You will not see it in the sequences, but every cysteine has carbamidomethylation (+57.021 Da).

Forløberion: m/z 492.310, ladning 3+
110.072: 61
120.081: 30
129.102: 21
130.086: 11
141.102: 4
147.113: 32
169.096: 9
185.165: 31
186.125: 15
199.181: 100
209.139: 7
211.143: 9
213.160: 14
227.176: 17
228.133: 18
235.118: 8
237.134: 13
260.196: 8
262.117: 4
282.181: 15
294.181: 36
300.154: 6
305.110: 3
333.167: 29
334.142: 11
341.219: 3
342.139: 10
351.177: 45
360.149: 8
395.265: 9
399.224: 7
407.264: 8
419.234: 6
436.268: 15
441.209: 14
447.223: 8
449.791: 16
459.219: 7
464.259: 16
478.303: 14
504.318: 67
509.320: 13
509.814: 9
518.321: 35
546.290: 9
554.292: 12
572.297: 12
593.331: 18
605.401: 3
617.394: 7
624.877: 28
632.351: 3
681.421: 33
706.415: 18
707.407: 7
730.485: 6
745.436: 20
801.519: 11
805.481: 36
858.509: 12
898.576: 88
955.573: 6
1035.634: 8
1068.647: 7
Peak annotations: 110.072 imm(H); 120.081 imm(F); 129.102 y1-18; 130.086 y1-17; 141.102 int. PA-28; 147.113 y1; 169.096 int. PA; 199.181 a2; 209.139 int. VH-28; 211.143 int. LP; 227.176 b2; 228.133 int. LN; 235.118 int. HP; 237.134 int. VH; 282.181 int. PAL; 294.181 y2; 341.219 b3; 351.177 int. NVH; 395.265 int. PALL; 407.264 y3; 449.791 y8^2+; 464.259 int. LNVH; 504.318 y4; 518.321 y9^2+; 605.401 int. PALLPL; 624.877 y11^2+; 681.421 y12^2+; 730.485 y6; 745.436 b7; 801.519 y7; 898.576 y8; 1035.634 y9; 1068.647 b10
Peptide: LLNVHPALLPLFK
Confidence: 99%
Modifications: none; Formula: C73H119N17O15; Theoretical neutral mass: 1473.9072 Da; Share of listed intensity explained: 68%; Species: Psylliodes chrysocephalus
Further peaks fit a co-eluting peptide: VISGNTVVIDAFIK (3+, m/z 492.62): 213.160 b2; 260.196 y2; 478.303 y4; 593.331 y5; 706.415 y6; 805.481 y7

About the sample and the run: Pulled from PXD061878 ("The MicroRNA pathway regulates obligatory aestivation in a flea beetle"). Species of origin: Psylliodes chrysocephalus. enzyme=trypsin. Setup: Q Exactive, HCD.